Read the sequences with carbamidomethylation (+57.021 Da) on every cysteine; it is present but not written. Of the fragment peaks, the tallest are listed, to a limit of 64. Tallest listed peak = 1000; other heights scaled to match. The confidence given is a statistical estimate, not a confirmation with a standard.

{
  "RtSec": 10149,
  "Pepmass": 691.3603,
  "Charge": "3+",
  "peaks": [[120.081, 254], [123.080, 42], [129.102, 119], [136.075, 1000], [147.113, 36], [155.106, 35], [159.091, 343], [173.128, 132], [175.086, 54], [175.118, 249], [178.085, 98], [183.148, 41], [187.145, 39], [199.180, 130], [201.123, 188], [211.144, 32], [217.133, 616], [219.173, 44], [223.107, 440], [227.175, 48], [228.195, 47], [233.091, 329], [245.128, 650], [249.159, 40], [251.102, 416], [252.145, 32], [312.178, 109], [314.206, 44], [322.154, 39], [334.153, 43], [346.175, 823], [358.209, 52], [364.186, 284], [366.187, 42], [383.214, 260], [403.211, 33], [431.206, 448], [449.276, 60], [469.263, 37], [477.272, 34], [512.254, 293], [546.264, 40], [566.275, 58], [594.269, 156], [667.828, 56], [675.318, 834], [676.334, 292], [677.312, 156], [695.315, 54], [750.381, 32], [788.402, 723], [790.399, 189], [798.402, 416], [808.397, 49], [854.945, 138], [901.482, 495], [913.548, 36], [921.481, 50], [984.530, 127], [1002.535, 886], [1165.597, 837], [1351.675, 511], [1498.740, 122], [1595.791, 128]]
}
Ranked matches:
1. YSLLPFWYTLLYQ(deam)AHR, probability 99%
Mods: deamidation on Q13
Chemical formula: C103H142N22O24
Mass error: +1.1 ppm
Intensity explained: 91%
Protein: Neutral alpha-glucosidase AB (GANAB, Q14697)
Protein positions: 705-720
Stretches of unproven order: Y1-S2
Assigned peaks:
136.075,Imm-Y
1002.535,y8
1165.597,y9
675.318,y5
346.175,b3-18
788.402,y6
245.128,internal-PF
217.133,internal-PF-28
1351.675,y10
901.482,y7
431.206,internal-PFW
223.107,a2
251.102,b2
798.402,y12^2
159.091,Imm-W
233.091,b2-18
512.254,y4
676.334,y10^2
364.186,b3
383.214,y3
120.081,Imm-F
175.118,y1
201.123,internal-SL
594.269,internal-PFWY
854.945,y13^2
173.128,internal-SL-28
199.180,internal-LL-28
1595.791,y12
984.530,y8-18
1498.740,y11
312.178,y2
449.276,a4
667.828,y10-17^2
695.315,internal-PFWYT
358.209,internal-LPF
808.397,internal-PFWYTL
227.175,internal-LL
314.206,internal-SLL
334.153,internal-FW
366.187,y3-17
183.148,internal-LP-28
477.272,b4
211.144,internal-LP

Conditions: Organism(s): Homo sapiens. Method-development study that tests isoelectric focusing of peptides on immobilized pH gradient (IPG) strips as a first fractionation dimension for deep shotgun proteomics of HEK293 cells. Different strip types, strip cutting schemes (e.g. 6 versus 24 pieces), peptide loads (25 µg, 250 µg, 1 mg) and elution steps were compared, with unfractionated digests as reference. Sample conditions: run type: fraction series; strain: HEK293; material: cells; dose: 1 mg peptide; fraction: 06. Proteins were cut into peptides with trypsin. Note that fragmentation was by HCD.